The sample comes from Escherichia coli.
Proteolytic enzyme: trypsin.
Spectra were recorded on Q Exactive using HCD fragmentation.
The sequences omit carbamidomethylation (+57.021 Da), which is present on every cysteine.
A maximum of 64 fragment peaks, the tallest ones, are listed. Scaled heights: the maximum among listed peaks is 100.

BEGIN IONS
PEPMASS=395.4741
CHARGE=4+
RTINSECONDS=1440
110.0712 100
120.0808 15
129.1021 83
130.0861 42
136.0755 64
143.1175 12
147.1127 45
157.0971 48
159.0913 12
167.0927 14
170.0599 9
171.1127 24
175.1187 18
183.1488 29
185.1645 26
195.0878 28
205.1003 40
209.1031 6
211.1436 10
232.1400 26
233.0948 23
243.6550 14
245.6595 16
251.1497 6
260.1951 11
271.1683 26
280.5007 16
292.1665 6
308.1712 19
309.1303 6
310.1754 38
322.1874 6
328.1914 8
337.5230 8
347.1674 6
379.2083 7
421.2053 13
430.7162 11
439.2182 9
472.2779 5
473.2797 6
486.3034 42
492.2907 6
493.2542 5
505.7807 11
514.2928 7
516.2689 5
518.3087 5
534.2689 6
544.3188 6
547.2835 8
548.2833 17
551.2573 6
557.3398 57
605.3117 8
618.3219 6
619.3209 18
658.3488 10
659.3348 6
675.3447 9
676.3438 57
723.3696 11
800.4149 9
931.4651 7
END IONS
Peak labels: 110.0712: imm(H), 129.1021: y1-H2O, 136.0755: imm(Y), 147.1127: y1, 130.0861: y1-NH3, 310.1754: y2, 308.1712: int IGH, 421.2053: y3-H2O, 430.7162: y7^2+, 505.7807: b10-NH3^2+, 723.3696: y6, 211.1436: b2-NH3, 439.2182: y3, 379.2083: int GHLA, 931.4651: y8, 514.2928: b10^2+, 309.1303: int HGN, 292.1665: y2-H2O, 322.1874: int HLA, 518.3087: b5-NH3
Ranked matches:
  KVIGHLAHGNLEYK	very high
Monoisotopic mass: 1577.8678 Da | Mass error: -0.3 ppm | Explained intensity: 41% | Bonds covered: 7 of 13 | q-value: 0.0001 | Species: Escherichia coli